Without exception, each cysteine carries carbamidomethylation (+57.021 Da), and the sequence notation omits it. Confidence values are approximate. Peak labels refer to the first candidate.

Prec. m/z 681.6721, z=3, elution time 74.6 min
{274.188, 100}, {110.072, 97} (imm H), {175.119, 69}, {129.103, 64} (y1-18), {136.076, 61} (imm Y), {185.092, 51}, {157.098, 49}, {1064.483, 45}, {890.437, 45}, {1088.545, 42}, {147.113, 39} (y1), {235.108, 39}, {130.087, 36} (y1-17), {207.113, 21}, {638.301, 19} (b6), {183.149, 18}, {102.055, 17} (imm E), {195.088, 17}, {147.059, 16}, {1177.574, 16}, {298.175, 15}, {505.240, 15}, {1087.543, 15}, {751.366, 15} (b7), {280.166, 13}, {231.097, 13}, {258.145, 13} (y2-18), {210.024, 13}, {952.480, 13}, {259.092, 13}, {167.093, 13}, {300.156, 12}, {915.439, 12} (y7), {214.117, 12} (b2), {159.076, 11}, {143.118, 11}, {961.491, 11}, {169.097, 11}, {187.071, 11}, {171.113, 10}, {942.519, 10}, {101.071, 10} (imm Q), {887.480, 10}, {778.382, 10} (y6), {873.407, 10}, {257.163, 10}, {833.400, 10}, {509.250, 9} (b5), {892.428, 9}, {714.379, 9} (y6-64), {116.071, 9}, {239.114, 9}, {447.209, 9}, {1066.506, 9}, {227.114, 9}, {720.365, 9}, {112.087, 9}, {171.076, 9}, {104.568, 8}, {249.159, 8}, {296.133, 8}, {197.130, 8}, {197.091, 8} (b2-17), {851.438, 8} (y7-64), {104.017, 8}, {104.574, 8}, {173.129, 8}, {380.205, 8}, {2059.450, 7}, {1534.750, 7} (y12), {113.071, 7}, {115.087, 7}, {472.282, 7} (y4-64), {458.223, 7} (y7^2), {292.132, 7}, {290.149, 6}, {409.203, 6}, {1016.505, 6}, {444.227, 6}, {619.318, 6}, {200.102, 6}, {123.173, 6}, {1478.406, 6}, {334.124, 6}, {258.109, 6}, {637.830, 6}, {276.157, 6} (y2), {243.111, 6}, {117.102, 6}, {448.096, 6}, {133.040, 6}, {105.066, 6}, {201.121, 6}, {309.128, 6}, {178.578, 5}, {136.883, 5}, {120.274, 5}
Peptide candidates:
- VNGHTEIYITHNQM[Oxidation]LEK: 0.99
Theoretical neutral mass: 2041.9891 Da
Mass error: +2.6 ppm
Matched intensity: 30%
Backbone bonds with an ion: 8 of 16
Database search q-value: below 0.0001
Protein: NlpB/DapX lipoprotein domain protein (L490_1485, A0ABR4RCK1)
Location: 188-204
Observed mass: 2041.994 Da
Residues the ladder does not order: V1-N2, G3-T5, Y8-T10, N12-L15

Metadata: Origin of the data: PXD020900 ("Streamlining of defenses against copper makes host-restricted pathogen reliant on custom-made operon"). Source organism: Bordetella bronchiseptica. Sample conditions: material: cells; medium: Stainer-Scholte medium. Proteolytic enzyme: trypsin. Source instrument: Q Exactive.